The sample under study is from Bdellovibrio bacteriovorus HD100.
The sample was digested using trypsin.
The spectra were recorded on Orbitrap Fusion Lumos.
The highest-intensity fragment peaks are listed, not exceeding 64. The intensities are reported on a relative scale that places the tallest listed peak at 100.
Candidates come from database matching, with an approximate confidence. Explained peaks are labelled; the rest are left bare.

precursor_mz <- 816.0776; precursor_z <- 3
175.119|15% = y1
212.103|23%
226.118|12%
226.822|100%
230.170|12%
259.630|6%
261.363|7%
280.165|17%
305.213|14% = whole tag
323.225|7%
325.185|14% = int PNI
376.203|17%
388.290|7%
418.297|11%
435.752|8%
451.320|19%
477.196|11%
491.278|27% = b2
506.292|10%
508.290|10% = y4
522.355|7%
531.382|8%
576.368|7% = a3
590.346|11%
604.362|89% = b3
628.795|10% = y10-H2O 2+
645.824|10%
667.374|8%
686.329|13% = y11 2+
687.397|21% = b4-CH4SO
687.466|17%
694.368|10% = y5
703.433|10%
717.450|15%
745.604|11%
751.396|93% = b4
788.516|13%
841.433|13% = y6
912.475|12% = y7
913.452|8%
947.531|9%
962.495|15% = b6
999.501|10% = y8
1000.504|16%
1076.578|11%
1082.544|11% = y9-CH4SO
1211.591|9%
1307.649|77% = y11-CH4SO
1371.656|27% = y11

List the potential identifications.
(tmtpro)-GEIM(ox)PNIPQM(ox)SAFWYAVR
Estimated probability: 0.99

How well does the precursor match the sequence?
Calculation gives m/z 816.0788, hence an error of -1.5 ppm.

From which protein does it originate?
Maltose/maltodextrin-binding periplasmic protein (malE, P0AEX9, Escherichia coli), residues 353 to 370.

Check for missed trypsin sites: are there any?
None were missed.